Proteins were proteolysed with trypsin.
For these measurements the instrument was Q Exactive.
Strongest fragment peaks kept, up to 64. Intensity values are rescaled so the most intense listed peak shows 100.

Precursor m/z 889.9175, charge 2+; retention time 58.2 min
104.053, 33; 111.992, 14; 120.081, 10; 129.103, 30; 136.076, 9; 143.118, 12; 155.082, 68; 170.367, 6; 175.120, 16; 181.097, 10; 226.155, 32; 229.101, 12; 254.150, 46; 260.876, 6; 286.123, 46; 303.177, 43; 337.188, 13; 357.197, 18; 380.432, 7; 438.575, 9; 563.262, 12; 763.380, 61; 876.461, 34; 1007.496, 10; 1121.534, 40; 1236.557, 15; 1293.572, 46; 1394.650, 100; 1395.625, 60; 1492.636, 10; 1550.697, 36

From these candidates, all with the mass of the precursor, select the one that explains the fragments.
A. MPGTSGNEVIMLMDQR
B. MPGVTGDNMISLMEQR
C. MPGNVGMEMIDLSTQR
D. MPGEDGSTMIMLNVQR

Answer: B
Looking at matched b and y ions, we get 4 for A, 12 for B, 4 for C and 4 for D.

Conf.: 0.99
Annotation: 175.120 [y1]; 303.177 [y2]; 563.262 [y4]; 763.380 [y6]; 876.461 [y7]; 1007.496 [y8]; 1121.534 [y9]; 1236.557 [y10]; 1293.572 [y11]; 1394.650 [y12]; 229.101 [b2]; 286.123 [b3]; 155.082 [int PG]; 254.150 [int PGV]; 104.053 [imm(M)]